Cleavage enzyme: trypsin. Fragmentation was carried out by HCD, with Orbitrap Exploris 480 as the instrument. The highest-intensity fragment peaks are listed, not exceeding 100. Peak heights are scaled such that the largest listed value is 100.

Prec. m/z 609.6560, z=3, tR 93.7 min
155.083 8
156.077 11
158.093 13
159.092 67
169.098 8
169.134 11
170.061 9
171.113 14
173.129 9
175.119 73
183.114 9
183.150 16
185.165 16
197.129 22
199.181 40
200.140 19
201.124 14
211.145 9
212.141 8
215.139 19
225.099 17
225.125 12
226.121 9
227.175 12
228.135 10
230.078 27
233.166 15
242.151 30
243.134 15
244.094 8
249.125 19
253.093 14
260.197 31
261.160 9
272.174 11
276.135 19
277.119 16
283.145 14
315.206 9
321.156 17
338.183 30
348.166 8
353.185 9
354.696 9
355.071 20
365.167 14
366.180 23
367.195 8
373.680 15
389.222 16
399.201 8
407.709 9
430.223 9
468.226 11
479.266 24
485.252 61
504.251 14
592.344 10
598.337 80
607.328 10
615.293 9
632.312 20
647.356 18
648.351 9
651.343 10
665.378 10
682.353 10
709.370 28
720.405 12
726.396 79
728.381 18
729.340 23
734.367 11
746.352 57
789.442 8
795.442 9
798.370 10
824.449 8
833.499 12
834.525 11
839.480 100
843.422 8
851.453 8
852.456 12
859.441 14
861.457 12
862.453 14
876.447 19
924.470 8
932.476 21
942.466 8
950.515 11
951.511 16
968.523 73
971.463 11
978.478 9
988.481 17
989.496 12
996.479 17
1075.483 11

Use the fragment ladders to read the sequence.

The precursor, m/z 609.6560 with charge state 3+, has neutral mass 1825.946 Da.

y ladder as read from the C-terminus, with water plus a proton (19.018) as the base:
y1 175.119: +156.101 = R
y2 338.183: +163.064 = Y
y3 485.252: +147.069 = F
y4 598.337: +113.085 = L/I
y5 726.396: +128.059 = Q
y6 839.480: +113.084 = L/I
y7 968.523: +129.043 = E
How far from the last y ion to MH+? 858.43 = an open gap

Reading from the N-terminal end, the b series starts at a proton (1.007):
b 389.222: +388.215 = an open gap
b 504.251: +115.029 = D
b 632.312: +128.061 = Q
b 746.352: +114.040 = N
b 859.441: +113.089 = L/I
b 988.481: +129.040 = E

Putting the steps together: {388.215}DQNLELQLFYR. This is not a full sequence. I and L are not distinguished.

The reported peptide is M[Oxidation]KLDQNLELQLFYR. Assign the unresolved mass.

388.215: M[Oxidation]KL, 388.214 by calculation
Its calculated mass is 1825.940 Da, and the precursor gives 1825.946.

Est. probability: 99%
Peak labels: y1+ +R = 175.119, y2+ +Y = 338.183, y3+ +F = 485.252, y4+ +L = 598.337, y5+ +Q = 726.396, y6+ +L = 839.480, y7+ +E = 968.523, b3+ +M[Oxidation]KL = 389.222, b4+ +D = 504.251, b5+ +Q = 632.312, b6+ +N = 746.352, b6++ = 373.680, b7+ +L = 859.441, b7++ = 430.223, b8+ +E = 988.481, y1-NH3+ = 158.093, y2-NH3+ = 321.156, y3-NH3+ = 468.226, y5-NH3+ = 709.370, y7-H2O+ = 950.515, b2-CH4SO+ = 212.141, b6-CH4SO+ = 682.353, b6-NH3++ = 365.167, b7-CH4SO+ = 795.442, b8-NH3+ = 971.463, int. NL-CO = 200.140, int. LE-CO = 215.139, int. LE-H2O = 225.125, int. NL = 228.135, int. LF-CO = 233.166, int. LQ = 242.151, int. LE = 243.134, int. DQ = 244.094, int. LF = 261.160